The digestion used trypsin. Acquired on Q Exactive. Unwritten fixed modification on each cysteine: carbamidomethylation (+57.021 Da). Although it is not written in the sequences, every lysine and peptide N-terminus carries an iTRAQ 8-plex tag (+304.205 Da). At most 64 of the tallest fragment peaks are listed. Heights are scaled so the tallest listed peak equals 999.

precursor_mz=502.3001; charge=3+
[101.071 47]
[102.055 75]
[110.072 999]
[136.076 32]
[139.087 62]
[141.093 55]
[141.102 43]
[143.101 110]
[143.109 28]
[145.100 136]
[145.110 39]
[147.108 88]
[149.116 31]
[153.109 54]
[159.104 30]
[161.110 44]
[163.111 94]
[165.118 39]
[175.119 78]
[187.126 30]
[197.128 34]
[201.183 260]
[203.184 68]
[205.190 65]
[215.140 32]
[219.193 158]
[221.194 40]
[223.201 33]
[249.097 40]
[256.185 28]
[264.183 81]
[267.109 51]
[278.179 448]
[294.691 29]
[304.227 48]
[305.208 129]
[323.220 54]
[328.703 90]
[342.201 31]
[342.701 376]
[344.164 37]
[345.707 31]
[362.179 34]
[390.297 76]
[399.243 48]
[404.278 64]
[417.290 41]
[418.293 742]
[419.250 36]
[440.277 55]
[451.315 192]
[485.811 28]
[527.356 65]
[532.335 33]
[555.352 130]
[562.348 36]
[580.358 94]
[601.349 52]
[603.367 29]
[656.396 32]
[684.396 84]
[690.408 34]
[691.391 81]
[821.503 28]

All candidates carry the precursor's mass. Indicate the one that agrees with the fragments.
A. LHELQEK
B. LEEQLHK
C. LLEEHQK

Result: A, LHELQEK. For the b and y ions, the match counts are 9 for A, 3 for B and 2 for C.

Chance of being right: 98%
Assignments: 110.072 -> immonium H, 418.293 -> b1+, 278.179 -> b2++, 342.701 -> b3++, 451.315 -> y1+, 555.352 -> b2+, 305.208 -> whole tag, 580.358 -> y2+, 684.396 -> b3+, 691.391 -> y3-NH3+, 390.297 -> a1+, 102.055 -> immonium E, 527.356 -> a2+, 267.109 -> int(HE), 399.243 -> b4++, 101.071 -> immonium Q, 249.097 -> int(HE-H2O), 562.348 -> y2-H2O+, 690.408 -> y3-H2O+, 656.396 -> a3+, 345.707 -> y3-H2O++, 821.503 -> y4+